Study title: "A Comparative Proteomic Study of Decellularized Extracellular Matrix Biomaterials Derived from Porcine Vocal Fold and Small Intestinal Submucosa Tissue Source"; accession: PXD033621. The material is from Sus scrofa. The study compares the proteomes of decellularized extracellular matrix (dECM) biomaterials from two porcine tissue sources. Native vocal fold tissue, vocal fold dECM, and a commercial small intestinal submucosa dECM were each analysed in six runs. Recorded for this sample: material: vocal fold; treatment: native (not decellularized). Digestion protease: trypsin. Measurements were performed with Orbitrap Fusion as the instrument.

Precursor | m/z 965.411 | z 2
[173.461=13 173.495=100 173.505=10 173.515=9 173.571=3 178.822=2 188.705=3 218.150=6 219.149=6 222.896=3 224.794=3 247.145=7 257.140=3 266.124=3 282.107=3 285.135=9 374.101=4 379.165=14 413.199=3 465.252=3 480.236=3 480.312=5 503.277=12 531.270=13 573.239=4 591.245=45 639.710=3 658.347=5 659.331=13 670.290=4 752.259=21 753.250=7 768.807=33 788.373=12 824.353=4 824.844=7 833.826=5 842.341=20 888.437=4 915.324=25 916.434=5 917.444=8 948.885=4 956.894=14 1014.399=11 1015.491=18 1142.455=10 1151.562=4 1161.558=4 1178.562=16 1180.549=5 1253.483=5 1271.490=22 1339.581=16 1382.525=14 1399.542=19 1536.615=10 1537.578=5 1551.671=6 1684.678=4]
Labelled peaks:
y2 +AK 218.150
y3 +C(cm) 379.165
y5 +PD 591.245
y6 +C(cm) 752.259
y7 +Y 915.324
y8 +V 1014.399
y9 +Q 1142.455
y10 +E 1271.490
y11 +Q 1399.542
y12 +H 1536.615
y12 2+ 768.807
y13 2+ +F 842.341
b2 +FV 247.145
b4 +FH 531.270
b5 +Q 659.331
b6 +E 788.373
b7 +Q 916.434
b8 +V 1015.491
b9 +Y 1178.562
b10 +C(cm) 1339.581
b10 2+ 670.290
b12 +PD 1551.671
y5-H2O 573.239
y10-H2O 1253.483
y11-NH3 1382.525
y13-NH3 2+ 833.826
a2 219.149
a4 503.277
a7 888.437
precursor-NH3 2+ 956.894
internal-FH-CO 257.140
internal-HQ 266.124
internal-FH 285.135
internal-C(cm)PD 374.101
Top hit: FVFHQEQVYC(cm)PDC(cm)AK
Conf.: near certain, 99%
Molecular formula: C86H120N20O27S2
Precursor neutral mass: 1928.807 Da
Order not shown by the fragments: F1-V2, P11-D12, A14-K15